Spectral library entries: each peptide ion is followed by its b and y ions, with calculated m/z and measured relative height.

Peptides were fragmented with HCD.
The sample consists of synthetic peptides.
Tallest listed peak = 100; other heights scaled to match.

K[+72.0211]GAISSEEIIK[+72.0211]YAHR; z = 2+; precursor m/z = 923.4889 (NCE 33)
175.119 50 y1
258.145 52 b2
312.178 7 y2
329.182 100 b3
442.266 12 b4
546.278 12 y4
746.394 19 y5
859.478 12 y6
972.562 8 y7
1101.605 15 y8
1230.648 21 y9
1317.680 29 y10
1404.712 64 y11
1517.796 10 y12

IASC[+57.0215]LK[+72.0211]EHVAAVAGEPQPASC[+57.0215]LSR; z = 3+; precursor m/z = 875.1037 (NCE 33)
175.119 68 y1
185.128 26 b2
1045.023 100 b20²⁺

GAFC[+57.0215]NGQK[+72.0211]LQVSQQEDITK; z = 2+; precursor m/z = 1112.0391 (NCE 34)
129.066 11 b2
147.113 19 y1
248.160 26 y2
276.134 17 b3
361.245 23 y3
605.314 17 y5
948.463 100 y8
1047.532 50 y9
1175.590 49 y10
1288.674 65 y11
1488.790 22 y12

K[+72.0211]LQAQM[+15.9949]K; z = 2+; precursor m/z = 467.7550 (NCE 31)
147.113 29 y1
257.155 1 b4²⁺
294.148 47 y2
314.207 78 b2
321.184 7 b5²⁺
367.697 10 y6²⁺
422.207 11 y3
442.266 29 b3
493.244 73 y4
513.303 6 b4
621.302 100 y5
641.362 4 b5
734.387 61 y6
788.397 1 b6

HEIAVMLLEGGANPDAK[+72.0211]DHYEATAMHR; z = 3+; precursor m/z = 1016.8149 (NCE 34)
175.119 98 y1
226.119 14 b4²⁺
267.109 100 b2
380.193 44 b3
451.230 39 b4
514.255 16 y4
550.298 61 b5
615.303 20 y5
681.339 35 b6
686.340 28 y6
794.423 30 b7
815.383 38 y7
857.386 53 y14²⁺
978.437 41 y17²⁺
978.446 41 y8
1115.505 46 y9
1184.553 25 y21²⁺
1230.532 27 y10
1430.648 19 y11
1501.685 22 y12
1713.765 28 y14

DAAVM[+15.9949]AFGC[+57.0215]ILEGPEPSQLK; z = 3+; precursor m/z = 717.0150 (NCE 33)
147.113 11 y1
187.071 26 b2
258.108 34 b3
260.197 9 y2
286.674 3 y5²⁺
357.177 15 b4
388.255 6 y3
399.721 9 y7²⁺
428.232 2 y8²⁺
475.287 6 y4
504.212 10 b5
572.340 100 y5
575.249 16 b6
701.383 9 y6
722.318 16 b7
779.339 8 b8
798.436 41 y7
855.457 74 y8
984.500 44 y9
1097.584 16 y10
1210.668 2 y11

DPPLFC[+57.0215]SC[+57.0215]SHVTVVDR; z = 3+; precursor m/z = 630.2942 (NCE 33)
175.119 100 y1
195.111 3 y3²⁺
213.087 69 b2
290.146 15 y2
310.140 39 b3
389.214 27 y3
413.233 7 y7²⁺
423.224 11 b4
488.283 20 y4
536.764 6 y9²⁺
580.280 30 y10²⁺
589.330 88 y5
650.776 4 b11²⁺
660.295 63 y11²⁺
688.399 49 y6
733.829 98 y12²⁺
790.371 32 y13²⁺
825.458 31 y7
838.898 95 y14²⁺
912.490 33 y8
1072.520 31 y9
1159.552 56 y10
1319.583 38 y11
1466.651 28 y12